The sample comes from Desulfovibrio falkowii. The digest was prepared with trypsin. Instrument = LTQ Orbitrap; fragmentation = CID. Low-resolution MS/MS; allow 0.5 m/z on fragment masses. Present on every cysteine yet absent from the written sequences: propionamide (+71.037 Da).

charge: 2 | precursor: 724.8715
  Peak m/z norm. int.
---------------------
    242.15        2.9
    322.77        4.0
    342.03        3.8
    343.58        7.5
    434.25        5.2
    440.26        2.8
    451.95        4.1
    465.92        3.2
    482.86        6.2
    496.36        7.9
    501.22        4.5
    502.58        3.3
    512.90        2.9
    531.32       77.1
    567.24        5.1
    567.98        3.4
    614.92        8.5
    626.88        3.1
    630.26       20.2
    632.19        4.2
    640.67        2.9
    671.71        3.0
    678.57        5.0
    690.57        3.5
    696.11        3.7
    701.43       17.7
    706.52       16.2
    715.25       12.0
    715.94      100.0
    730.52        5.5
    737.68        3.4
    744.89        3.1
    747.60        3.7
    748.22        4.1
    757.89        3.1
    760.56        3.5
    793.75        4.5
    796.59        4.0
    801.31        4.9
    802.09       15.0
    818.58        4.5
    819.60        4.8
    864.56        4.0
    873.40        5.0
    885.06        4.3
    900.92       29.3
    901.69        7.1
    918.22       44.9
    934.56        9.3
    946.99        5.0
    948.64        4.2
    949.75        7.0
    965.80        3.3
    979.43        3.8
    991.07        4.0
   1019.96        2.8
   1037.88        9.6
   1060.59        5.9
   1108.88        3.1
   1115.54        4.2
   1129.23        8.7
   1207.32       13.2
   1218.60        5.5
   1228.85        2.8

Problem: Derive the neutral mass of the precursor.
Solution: It is 1447.728 Da, since (m/z − 1.00728) × 2 gives that value.

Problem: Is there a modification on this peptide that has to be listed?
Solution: Nope.

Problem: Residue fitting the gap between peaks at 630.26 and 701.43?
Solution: Observed 71.17, residue mass 71.04, matched to alanine (A).

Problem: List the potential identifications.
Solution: QIVEDYAVPTSAR
Est. probability: 99%

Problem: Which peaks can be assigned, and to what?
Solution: b2 = 242.15 | y4 = 434.25 | y5 = 531.32 | b5-H2O = 567.24 | y6 = 630.26 | y7 = 701.43 | precursor-H2O^2 = 715.94 | b6 = 748.22 | b7-H2O = 801.31 | y8 = 864.56 | b8 = 918.22 | y9 = 979.43 | y11 = 1207.32